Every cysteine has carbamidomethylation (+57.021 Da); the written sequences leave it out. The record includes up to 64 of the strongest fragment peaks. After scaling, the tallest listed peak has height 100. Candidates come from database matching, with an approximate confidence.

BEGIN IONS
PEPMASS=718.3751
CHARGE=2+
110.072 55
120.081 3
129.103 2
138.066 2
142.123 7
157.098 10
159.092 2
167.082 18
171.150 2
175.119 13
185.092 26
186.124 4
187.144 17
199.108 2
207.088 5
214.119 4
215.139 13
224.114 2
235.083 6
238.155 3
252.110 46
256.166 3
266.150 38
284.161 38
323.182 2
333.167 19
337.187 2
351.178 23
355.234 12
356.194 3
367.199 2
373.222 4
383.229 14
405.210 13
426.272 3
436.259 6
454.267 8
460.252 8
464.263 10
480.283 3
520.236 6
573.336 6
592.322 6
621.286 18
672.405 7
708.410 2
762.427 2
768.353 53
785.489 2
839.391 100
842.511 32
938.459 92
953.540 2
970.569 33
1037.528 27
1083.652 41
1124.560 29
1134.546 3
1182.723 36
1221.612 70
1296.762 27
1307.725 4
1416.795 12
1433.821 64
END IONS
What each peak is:
m/z 120.081: imm F
m/z 157.098: internal PS-CO
m/z 167.082: internal PS-H2O
m/z 175.119: y1
m/z 185.092: internal PS
m/z 187.144: a2
m/z 199.108: internal TP
m/z 215.139: b2
m/z 266.150: internal PSV-H2O
m/z 284.161: internal PSV
m/z 383.229: internal PSVV
m/z 405.210: y3
m/z 454.267: internal PSVVA
m/z 480.283: b5-H2O
m/z 520.236: y4
m/z 621.286: y5
m/z 768.353: y6
m/z 839.391: y7
m/z 938.459: y8
m/z 1037.528: y9
m/z 1124.560: y10
m/z 1221.612: y11
Candidates:
1) ITPSVVAFTDTER - 0.99
PTMs: none
Elemental formula: C63H102N16O22
Calculated mass: 1434.7355 Da
Share of listed intensity explained: 54%
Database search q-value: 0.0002
Protein: Glucose-regulated protein 78, putative (Tb11.02.5450, Q384Q5)
Location: 65-77
Species: Trypanosoma brucei

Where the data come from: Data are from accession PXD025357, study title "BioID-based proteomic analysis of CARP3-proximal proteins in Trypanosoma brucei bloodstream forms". The origin of the sample is Trypanosoma brucei. Conditions of this sample: material: cells; time: bloodstream form. The proteins were cleaved with trypsin. Analysis was carried out on Q Exactive. Charge deconvolution was applied to those fragments whose charge was readable.